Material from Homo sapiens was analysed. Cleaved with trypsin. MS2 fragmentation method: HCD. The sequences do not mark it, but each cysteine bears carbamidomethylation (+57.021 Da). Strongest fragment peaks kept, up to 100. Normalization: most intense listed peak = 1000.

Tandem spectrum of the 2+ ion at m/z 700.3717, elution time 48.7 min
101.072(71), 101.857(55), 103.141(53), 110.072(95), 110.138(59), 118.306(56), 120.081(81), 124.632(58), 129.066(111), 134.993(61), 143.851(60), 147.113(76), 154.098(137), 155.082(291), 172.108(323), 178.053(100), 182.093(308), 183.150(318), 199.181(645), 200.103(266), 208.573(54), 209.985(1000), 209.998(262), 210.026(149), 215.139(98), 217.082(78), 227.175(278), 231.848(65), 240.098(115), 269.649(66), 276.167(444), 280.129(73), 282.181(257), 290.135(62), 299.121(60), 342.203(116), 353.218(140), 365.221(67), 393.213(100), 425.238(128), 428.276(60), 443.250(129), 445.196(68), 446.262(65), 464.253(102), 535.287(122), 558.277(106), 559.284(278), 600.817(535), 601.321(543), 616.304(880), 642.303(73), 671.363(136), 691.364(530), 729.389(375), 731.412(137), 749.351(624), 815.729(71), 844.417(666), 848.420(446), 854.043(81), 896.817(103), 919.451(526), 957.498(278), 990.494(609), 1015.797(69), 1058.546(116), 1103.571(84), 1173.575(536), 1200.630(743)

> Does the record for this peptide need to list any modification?
The answer is no.

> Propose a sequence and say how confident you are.
QAPLAAVGMDGLEK
Chance of being right: 99%
Competing matches: none

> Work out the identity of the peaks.
  147.113 y(1)+
  446.262 y(4)+
  749.351 y(7)+
  848.420 y(8)+
  919.451 y(9)+
  990.494 y(10)+
  1103.571 y(11)+
  1200.630 y(12)+
  600.817 y(12)++
  200.103 b(2)+
  182.093 b(2)-H2O+
  280.129 b(3)-NH3+
  393.213 b(4)-NH3+
  464.253 b(5)-NH3+
  535.287 b(6)-NH3+
  101.072 a(1)+
  172.108 a(2)+
  691.364 prec-H2O++
  282.181 internal APL
  353.218 internal APLA
  601.321 y(12)++ isotope
Another precursor seems to contribute: IIDTLDIGPADTR (2+, m/z 700.38): b(2)+ 227.175, y(2)+ 276.167, b(3)+ 342.203, b(4)+ 443.250, y(5)+ 559.284, y(6)+ 616.304, b(6)+ 671.363, y(7)+ 729.389, y(8)+ 844.417, y(9)+ 957.498, y(10)+ 1058.546, y(11)+ 1173.575